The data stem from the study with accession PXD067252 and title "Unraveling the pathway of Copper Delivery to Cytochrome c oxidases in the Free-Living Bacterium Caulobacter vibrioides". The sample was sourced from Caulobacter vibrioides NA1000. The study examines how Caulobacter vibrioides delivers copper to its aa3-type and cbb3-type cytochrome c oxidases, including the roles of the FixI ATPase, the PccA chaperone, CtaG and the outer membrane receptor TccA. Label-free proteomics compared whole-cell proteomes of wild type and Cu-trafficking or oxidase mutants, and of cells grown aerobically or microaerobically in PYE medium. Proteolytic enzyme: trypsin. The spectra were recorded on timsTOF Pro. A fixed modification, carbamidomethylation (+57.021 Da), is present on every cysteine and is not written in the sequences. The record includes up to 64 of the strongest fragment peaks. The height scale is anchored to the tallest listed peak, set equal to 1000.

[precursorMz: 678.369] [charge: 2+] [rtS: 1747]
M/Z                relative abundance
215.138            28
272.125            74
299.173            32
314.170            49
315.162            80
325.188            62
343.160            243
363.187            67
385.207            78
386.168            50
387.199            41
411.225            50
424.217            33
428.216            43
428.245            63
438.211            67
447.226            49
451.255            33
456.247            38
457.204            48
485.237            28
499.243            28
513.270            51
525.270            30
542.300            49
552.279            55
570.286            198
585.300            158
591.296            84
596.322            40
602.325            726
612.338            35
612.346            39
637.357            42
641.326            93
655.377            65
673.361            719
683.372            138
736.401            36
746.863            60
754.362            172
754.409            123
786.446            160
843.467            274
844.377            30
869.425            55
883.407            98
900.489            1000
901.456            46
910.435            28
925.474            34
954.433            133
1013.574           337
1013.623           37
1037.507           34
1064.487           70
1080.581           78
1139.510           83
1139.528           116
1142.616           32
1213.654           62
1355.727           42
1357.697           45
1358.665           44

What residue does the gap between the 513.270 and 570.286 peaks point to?
A difference of 57.016 is observed; it matches glycine (G), residue mass 57.021.

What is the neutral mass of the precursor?
Subtract 1.00728 from the m/z and multiply the result by 2: 1354.723 Da.

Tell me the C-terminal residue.
Arginine (R)

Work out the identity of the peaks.
  602.325 y5
  673.361 y6 +A
  786.446 y7 +L
  843.467 y8 +G
  900.489 y9 +G
  1013.574 y10 +L
  1142.616 y11 +E
  1213.654 y12 +A
  343.160 b4
  456.247 b5 +L
  513.270 b6 +G
  570.286 b7 +G
  683.372 b8 +L
  754.409 b9 +A
  387.199 y3-NH3
  585.300 y5-NH3
  552.279 b7-H2O
  736.401 b9-H2O
  655.377 a8
  1355.727 precursor
  272.125 internal-AAE
  299.173 internal-GGLA
  314.170 internal-AEL
  385.207 internal-AAEL
  428.216 internal-PTQT

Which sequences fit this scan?
  AAAELGGLAPTQTR, almost certain

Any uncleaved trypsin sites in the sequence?
It has none.

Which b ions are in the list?
b4, b5, b6, b7, b8 and b9.

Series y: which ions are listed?
y5, y6, y7, y8, y9, y10, y11 and y12.